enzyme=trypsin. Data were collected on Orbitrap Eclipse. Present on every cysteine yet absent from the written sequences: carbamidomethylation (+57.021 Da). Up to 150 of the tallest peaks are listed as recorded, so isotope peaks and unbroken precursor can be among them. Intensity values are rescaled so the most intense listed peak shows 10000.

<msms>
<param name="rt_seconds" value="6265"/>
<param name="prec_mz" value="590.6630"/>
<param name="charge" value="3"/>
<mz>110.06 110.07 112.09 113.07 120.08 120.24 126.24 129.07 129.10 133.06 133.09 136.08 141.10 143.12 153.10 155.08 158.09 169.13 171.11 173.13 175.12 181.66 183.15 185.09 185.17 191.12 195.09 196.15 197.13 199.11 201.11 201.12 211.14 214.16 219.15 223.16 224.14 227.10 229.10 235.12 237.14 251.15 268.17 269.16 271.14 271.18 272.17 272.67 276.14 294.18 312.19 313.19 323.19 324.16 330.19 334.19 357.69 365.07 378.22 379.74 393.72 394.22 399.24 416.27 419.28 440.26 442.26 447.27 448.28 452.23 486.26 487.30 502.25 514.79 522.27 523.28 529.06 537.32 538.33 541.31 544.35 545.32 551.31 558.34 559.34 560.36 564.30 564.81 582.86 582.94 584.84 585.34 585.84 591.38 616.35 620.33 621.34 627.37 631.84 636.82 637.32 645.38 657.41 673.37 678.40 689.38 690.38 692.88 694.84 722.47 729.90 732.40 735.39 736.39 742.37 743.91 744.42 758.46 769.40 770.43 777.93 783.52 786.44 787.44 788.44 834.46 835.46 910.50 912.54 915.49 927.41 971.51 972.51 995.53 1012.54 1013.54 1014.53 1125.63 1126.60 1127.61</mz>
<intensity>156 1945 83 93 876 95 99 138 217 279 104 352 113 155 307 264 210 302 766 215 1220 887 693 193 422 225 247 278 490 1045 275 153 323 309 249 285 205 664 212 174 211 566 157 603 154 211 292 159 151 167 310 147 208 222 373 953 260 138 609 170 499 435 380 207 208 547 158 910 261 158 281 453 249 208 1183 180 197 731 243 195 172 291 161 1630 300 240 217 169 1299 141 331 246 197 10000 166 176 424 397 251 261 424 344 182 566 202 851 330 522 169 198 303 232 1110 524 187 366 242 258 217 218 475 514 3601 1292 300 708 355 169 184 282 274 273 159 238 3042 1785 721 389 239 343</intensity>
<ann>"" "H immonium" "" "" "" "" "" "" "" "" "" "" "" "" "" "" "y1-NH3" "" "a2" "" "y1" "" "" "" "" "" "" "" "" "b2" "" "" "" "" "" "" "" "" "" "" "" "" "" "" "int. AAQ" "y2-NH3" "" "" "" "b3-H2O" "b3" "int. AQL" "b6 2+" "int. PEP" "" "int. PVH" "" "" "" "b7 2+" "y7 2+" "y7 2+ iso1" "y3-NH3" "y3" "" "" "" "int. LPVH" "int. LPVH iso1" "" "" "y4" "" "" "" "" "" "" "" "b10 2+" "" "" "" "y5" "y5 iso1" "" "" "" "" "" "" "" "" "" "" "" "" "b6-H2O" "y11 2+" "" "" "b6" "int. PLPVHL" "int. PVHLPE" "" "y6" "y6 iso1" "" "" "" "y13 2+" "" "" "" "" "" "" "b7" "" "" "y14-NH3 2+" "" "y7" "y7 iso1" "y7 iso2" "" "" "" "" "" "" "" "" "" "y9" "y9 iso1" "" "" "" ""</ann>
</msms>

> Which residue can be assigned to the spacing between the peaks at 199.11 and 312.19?
Delta = 113.08; match: leucine or isoleucine (L/I) (residue mass 113.08).

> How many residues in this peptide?
It has 16 residues.

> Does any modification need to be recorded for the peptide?
The answer is no.

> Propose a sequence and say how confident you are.
TPLPVHLPEPMAAQLR (near certain)
Likely interfering peptide: QLVSHGHFNVNGVHVNVPSYR, charge 4, m/z 590.81; its peaks: y4 at 522.27, y5 at 621.34, y6 at 735.39, y7 at 834.46, y8 at 971.51, y10 at 1127.61